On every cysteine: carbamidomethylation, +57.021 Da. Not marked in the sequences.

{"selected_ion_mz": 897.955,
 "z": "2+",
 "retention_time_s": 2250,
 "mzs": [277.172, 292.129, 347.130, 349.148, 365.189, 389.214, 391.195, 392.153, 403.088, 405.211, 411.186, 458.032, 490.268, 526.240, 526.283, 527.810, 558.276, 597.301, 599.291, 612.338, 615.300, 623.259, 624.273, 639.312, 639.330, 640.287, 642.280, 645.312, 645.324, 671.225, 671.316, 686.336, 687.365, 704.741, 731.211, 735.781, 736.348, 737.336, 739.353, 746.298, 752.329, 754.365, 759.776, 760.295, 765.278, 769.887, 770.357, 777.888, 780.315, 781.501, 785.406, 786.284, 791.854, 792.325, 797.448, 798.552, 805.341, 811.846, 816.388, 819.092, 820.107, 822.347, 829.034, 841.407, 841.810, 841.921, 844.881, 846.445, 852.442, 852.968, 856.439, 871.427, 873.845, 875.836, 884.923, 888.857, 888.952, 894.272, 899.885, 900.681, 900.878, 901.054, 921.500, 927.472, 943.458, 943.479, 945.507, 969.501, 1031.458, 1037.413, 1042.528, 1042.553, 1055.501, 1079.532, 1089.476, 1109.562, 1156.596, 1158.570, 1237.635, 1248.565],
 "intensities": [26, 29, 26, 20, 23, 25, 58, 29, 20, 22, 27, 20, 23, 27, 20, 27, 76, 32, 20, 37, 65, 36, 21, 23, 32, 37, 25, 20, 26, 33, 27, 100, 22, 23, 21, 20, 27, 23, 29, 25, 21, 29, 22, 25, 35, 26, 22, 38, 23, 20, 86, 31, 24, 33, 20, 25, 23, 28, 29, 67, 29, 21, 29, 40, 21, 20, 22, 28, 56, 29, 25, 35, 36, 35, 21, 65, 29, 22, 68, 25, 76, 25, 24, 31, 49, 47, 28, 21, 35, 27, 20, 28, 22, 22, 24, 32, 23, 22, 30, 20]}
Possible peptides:
1. LPEEGLNVSAVAGPADQK, 0.99
Modifications: none; Calculated monoisotopic mass: 1793.9159 Da; Intensity explained: 25%; Cleavages seen: 10 of 17; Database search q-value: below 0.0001; Residues the ladder does not order: P2-G5, P14-K18
Fragment annotation: 558.28 y5; 615.30 y6 +G; 686.34 y7 +A; 785.41 y8 +V; 856.44 y9 +A; 943.48 y10 +S; 1042.55 y11 +V; 1156.60 y12 +N; 841.41 y17++; 526.24 b5; 639.33 b6 +L; 852.44 b8 +NV; 1109.56 b11 +SAV; 1237.64 b13 +AG; 597.30 y6-H2O; 736.35 b7-NH3; 888.95 prec-H2O++; 640.29 int PEEGLN

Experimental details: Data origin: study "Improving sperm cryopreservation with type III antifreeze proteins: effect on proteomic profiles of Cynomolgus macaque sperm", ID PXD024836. Washed sperm were sonicated in lysis buffer, and protein was quantified by BCA and digested with trypsin. Peptides were separated on a 25 cm C18 column with a nanoElute UHPLC and analysed label-free on a timsTOF Pro in PASEF mode. The enzyme used for digestion was trypsin. The experiment used timsTOF Pro as its mass spectrometer.